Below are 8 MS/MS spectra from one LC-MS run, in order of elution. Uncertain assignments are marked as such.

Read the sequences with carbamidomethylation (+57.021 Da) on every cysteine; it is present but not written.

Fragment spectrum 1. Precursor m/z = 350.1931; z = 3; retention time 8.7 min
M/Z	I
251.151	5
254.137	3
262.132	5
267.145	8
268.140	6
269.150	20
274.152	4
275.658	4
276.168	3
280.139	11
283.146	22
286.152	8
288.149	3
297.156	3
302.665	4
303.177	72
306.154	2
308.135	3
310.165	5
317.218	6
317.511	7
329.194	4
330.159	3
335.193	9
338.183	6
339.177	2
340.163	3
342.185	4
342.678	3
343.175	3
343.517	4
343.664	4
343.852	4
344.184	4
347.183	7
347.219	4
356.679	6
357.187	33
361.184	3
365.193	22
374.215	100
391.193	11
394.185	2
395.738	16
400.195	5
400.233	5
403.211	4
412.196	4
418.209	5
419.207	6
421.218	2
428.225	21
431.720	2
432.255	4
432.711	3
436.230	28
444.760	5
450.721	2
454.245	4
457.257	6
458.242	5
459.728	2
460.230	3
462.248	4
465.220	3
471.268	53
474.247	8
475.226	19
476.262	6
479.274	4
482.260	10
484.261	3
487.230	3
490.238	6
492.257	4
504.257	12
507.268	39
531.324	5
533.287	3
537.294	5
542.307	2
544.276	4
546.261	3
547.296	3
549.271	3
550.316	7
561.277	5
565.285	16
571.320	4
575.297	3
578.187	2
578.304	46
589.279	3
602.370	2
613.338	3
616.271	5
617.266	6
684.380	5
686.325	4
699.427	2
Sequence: NLHAAAPAGAR, low, 50% / NIHAAAPAGAR, low, 50%
These differ only by I and L, which have the same mass.
Observed mass: 1047.557 Da
Fragment ions for the leading candidate: {"y3": 303.177, "y4": 374.215, "y5": 471.268, "y6": 542.307, "y7": 613.338, "y8": 684.380, "b3": 365.193, "b4": 436.230, "b5": 507.268, "b5++": 254.137, "b6": 578.304, "b7++": 338.183, "y3-NH3": 286.152, "y4-NH3": 357.187, "y5-NH3": 454.245, "b3-H2O": 347.183, "b4-NH3": 419.207, "b5-NH3": 490.238, "b6-NH3": 561.277, "a5": 479.274, "int LH": 251.151, "int HAA": 280.139, "int APAG": 297.156}
Another precursor seems to contribute: AREFAGGEGR (3+), giving y3 361.184, y5 475.226, b4 504.257, y6 546.261, b5 575.297

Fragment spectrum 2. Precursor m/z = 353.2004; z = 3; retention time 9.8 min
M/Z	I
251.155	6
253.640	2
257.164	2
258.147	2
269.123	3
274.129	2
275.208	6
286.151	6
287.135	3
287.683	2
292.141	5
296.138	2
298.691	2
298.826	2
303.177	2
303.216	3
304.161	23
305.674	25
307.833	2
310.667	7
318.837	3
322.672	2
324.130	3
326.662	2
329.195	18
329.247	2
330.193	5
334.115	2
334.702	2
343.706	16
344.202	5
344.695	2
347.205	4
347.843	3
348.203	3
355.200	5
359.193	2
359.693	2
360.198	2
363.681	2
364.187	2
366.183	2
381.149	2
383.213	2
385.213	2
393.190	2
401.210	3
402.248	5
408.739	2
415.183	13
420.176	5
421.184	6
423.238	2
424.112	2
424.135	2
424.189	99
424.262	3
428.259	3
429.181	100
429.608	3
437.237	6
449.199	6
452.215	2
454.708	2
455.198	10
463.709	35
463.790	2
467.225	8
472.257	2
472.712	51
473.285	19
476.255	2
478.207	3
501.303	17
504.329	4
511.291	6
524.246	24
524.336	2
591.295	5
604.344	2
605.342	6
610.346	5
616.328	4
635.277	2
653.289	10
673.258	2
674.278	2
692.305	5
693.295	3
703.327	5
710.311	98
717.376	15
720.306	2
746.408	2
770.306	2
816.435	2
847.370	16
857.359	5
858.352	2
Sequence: LAGVTDPEKK, high, 90%
Organism: Myxococcus xanthus
Observed mass: 1056.579 Da
Fragment ions: {"y2": 275.208, "y4": 501.303, "y4++": 251.155, "y5": 616.328, "y6": 717.376, "y6++": 359.193, "y8++": 437.237}
Another precursor seems to contribute: LPHGEGYER (3+), giving y2 304.161, b3 348.203, y3 467.225, y4 524.246, y5 653.289, y6 710.311, y7 847.370

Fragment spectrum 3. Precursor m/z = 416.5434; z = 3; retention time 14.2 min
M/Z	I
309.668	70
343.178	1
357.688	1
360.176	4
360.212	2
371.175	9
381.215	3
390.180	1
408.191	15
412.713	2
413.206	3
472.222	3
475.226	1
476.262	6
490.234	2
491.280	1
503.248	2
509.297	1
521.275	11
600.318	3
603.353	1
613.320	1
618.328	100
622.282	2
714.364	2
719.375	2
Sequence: ELYQTHPGFR, high, 90%
Observed mass: 1246.608 Da
Fragment ions: {"y4": 476.262, "y5": 613.320, "y6": 714.364, "y6++": 357.688, "y8++": 503.248, "y7-H2O++": 412.713, "y7-NH3++": 413.206}

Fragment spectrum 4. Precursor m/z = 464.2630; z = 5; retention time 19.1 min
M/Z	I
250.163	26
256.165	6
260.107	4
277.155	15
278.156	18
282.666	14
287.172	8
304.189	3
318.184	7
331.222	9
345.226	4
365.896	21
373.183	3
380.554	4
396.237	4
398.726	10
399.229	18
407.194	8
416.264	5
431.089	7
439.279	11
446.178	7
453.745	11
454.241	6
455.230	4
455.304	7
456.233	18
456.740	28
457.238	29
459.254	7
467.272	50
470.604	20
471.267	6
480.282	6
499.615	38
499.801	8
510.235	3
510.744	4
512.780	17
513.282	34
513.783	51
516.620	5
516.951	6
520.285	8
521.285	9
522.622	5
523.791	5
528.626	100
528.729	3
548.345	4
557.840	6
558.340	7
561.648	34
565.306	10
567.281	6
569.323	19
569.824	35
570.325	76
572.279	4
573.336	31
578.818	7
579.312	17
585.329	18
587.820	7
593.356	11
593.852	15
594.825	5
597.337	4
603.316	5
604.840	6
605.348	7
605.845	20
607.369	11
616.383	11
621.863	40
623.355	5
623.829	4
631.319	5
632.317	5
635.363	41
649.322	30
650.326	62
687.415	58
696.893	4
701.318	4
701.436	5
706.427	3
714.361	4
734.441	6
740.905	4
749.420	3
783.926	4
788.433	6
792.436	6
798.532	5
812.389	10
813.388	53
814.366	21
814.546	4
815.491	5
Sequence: ARPAAPAVSSGAADERVPLRGLR, very high, 99%
Observed mass: 2316.279 Da
Fragment ions: {"y3": 345.226, "y9++": 548.345, "y9+++": 365.896, "y13+++": 470.604, "y14+++": 499.615, "y15++": 792.436, "y15+++": 528.626, "y16+++": 561.648, "y17+++": 585.329, "y22+++": 749.420, "b4": 396.237, "b5": 467.272, "b6++": 282.666, "b7": 635.363, "b7++": 318.184, "y10-NH3++": 597.337, "y13-NH3++": 696.893, "y15-NH3++": 783.926, "a5": 439.279, "a7": 607.369}

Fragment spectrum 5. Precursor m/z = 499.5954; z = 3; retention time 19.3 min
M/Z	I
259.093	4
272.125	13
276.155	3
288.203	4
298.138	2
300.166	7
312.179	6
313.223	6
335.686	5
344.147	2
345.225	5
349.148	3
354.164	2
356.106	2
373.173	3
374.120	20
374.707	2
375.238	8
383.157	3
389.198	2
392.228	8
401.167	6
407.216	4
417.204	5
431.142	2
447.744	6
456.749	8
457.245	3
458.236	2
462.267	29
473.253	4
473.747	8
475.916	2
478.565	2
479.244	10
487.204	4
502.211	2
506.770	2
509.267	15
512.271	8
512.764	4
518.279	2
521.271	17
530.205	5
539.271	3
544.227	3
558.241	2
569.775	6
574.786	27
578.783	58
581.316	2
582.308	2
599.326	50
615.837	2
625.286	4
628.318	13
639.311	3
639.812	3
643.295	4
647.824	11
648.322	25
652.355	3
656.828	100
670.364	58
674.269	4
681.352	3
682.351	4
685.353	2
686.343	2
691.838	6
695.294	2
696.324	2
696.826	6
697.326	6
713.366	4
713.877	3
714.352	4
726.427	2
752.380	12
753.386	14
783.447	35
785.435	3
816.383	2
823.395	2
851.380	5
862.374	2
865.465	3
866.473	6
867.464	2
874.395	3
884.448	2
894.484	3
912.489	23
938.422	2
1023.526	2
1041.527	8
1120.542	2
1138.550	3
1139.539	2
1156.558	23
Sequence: ALGVDEELAHSSIR, very high, 99%
Organism: Myxococcus xanthus
Observed mass: 1495.764 Da
Fragment ions: {"y2": 288.203, "y3": 375.238, "y4": 462.267, "y5": 599.326, "y5++": 300.166, "y6": 670.364, "y6++": 335.686, "y7": 783.447, "y7++": 392.228, "y8": 912.489, "y8++": 456.749, "y9": 1041.527, "y9++": 521.271, "y10": 1156.558, "y10++": 578.783, "y11++": 628.318, "y12++": 656.828, "y13++": 713.366, "y13+++": 475.916, "y5-H2O": 581.316, "y6-H2O": 652.355, "y8-H2O": 894.484, "y8-H2O++": 447.744, "y9-H2O": 1023.526, "y10-H2O": 1138.550, "y10-NH3": 1139.539, "y10-H2O++": 569.775, "y12-H2O++": 647.824, "b7-H2O": 696.324, "int EE": 259.093, "int GVD": 272.125, "int VDE": 344.147, "int DEE-H2O": 356.106, "int DEE": 374.120, "int GVDE": 401.167, "int DEEL": 487.204}

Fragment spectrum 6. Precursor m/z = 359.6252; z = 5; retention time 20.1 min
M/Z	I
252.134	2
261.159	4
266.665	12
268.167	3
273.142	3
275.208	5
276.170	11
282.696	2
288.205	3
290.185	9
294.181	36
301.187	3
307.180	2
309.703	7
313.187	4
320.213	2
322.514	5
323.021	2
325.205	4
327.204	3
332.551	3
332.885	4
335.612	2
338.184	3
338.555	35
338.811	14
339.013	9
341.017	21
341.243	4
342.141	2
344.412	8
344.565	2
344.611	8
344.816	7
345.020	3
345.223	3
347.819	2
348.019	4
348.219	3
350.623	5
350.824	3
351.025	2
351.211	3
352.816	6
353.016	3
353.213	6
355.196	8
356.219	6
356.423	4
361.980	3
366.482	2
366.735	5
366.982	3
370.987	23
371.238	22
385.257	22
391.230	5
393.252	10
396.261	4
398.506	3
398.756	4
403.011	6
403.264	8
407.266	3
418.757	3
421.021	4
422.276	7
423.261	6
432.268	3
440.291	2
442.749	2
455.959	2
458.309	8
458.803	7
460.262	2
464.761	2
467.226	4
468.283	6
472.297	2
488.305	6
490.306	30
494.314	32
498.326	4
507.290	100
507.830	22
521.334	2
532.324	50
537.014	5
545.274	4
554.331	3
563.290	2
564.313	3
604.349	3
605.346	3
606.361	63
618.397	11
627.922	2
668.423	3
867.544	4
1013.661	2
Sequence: NAKPEKIPGLKPVFKK, high, 95%
Organism: Myxococcus xanthus
Observed mass: 1793.090 Da
Fragment ions: {"y2": 275.208, "y3": 422.276, "y5": 618.397, "y5++": 309.703, "y8++": 458.803, "y9": 1013.661, "y9+++": 338.555, "y11++": 627.922, "y13+++": 494.314, "y14+++": 537.014, "b7++": 391.230, "b7+++": 261.159, "y5-NH3++": 301.187, "prec-NH3^5": 356.219, "prec-NH3^5 iso1": 356.423}

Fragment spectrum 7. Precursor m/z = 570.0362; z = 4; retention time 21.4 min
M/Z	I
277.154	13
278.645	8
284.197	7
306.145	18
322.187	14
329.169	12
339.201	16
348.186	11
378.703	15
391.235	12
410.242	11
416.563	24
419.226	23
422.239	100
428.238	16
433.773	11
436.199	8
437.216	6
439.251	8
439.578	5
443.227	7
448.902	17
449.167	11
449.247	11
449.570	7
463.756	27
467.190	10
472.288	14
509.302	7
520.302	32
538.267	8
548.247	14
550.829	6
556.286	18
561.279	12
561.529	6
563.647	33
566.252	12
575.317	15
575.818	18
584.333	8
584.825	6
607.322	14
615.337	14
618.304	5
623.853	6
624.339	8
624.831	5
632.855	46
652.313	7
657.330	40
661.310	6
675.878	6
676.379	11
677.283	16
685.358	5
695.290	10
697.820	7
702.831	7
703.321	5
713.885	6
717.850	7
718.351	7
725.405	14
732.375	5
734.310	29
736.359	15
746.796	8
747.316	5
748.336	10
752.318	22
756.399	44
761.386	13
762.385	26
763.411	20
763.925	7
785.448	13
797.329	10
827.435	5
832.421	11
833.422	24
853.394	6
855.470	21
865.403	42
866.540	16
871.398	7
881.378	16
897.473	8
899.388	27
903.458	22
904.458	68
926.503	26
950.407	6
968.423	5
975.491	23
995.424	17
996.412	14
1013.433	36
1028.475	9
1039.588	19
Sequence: EAEHVEGFNPQLAVVTHAGGSK, very high, 99%
Organism: Myxococcus xanthus
Observed mass: 2276.116 Da
Fragment ions: {"y4": 348.186, "y5": 419.226, "y6": 556.286, "y6++": 278.645, "y7": 657.330, "y7++": 329.169, "y8": 756.399, "y8++": 378.703, "y9": 855.470, "y9++": 428.238, "y10": 926.503, "y10++": 463.756, "y11": 1039.588, "y11++": 520.302, "y12++": 584.333, "y13++": 632.855, "y13+++": 422.239, "y15++": 763.411, "b4": 467.190, "b5": 566.252, "b7": 752.318, "b8": 899.388, "b9": 1013.433, "y6-H2O": 538.267, "y12-H2O++": 575.317, "y12-NH3++": 575.818, "y13-H2O++": 623.853, "y13-NH3++": 624.339, "y18-NH3++": 897.473, "b5-H2O": 548.247, "b6-H2O": 677.283, "b7-H2O": 734.310, "b8-H2O": 881.378, "b9-H2O": 995.424, "b9-NH3": 996.412, "b13-H2O++": 702.831, "b13-NH3++": 703.321, "a8": 871.398, "int LAV": 284.197, "int PQL": 339.201, "int PQLA": 410.242, "int AEHV": 437.216}
Another precursor seems to contribute: YAAAWDEIAK (2+), giving b3 306.145, y6 761.386, y7 832.421, y8 903.458

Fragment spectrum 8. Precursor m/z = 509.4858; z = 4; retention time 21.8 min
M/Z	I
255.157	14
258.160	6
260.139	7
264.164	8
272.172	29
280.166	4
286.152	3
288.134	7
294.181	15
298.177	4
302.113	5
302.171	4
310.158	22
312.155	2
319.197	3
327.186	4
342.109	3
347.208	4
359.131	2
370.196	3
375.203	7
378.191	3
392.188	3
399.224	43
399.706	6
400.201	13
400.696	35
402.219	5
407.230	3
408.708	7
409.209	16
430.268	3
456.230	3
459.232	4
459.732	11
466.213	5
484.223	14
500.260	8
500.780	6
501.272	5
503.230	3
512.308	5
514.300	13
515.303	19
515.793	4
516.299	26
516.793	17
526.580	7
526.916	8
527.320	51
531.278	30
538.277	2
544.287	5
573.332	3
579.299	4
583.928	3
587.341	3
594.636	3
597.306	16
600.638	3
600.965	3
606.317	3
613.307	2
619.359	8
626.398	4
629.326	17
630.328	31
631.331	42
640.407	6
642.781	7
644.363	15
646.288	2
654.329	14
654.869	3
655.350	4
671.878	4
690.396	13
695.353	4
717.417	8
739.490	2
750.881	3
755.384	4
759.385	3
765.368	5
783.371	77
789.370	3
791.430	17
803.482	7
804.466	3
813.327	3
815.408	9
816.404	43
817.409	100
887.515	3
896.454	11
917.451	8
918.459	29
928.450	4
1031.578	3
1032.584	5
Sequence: VWGDPHVDESDGGKFDFK, high, 90%
Observed mass: 2033.914 Da
Fragment ions: {"y2": 294.181, "y3": 409.209, "y7++": 399.706, "y14++": 789.370, "y14+++": 526.580, "y16+++": 583.928, "b2": 286.152, "y3-NH3": 392.188, "a2": 258.160, "y14+++ iso1": 526.916}
Another precursor seems to contribute: GGLFIPDTAK (2+), giving y3 319.197, b4 375.203, y5 531.278, y6 644.363, y7 791.430

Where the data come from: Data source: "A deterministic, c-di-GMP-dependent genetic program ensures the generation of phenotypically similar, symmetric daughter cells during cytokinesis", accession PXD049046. The sample was sourced from Myxococcus xanthus. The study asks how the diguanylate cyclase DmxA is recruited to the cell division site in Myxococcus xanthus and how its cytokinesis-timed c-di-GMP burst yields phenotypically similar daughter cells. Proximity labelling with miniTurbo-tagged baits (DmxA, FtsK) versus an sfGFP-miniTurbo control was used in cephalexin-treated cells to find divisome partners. Recorded for this sample: material: cells; treatment: biotin 100 µM and cephalexin 35 µg/ml; time: 4 h; medium: 1% CTT liquid medium; extract: streptavidin enrichment of biotinylated proteins, on-bead tryptic digest. Proteolysis was carried out with trypsin. Instrument: Orbitrap Exploris 480 (fragmentation by HCD).